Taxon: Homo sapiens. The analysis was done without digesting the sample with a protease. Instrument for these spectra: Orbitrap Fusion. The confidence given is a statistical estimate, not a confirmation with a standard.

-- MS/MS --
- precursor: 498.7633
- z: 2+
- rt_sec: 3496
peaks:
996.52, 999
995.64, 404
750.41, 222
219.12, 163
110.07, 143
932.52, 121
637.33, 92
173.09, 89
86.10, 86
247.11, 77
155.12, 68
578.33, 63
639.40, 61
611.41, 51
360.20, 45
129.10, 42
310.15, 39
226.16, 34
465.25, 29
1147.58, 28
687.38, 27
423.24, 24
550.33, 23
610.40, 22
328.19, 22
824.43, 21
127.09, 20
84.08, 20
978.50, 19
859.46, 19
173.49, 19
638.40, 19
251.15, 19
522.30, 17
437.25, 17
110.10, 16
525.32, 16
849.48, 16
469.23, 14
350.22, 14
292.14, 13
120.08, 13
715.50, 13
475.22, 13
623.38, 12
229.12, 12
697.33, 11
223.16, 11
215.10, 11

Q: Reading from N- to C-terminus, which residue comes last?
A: Glycine, symbol G.

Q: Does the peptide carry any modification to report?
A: Yes, it has oxidation on M1.

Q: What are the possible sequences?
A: M(+15.99)VIDVLHPG, confident

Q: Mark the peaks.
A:
* 86.10 = imm. L/I
* 110.07 = imm. H
* 173.09 = y2+
* 219.12 = a2+
* 247.11 = b2+
* 292.14 = y3-H2O+
* 310.15 = y3+
* 328.19 = int VID
* 350.22 = int VLH
* 360.20 = b3+
* 423.24 = y4+
* 465.25 = int DVLH
* 475.22 = b4+
* 522.30 = y5+
* 623.38 = b6-CH4SO+
* 637.33 = y6+
* 687.38 = b6+
* 750.41 = y7+
* 824.43 = b7+
* 849.48 = y8+
* 996.52 = parent+

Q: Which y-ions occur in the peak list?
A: y2, y3, y4, y5, y6, y7 and y8.

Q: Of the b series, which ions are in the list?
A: b2, b3, b4, b6 and b7.

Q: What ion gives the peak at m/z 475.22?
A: The m/z 475.22 peak is b4+, meaning the first 4 residues (MVID), charge 1+.

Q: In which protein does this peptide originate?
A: Small ribosomal subunit protein eS24 (RPS24, P62847), residues 23 to 31.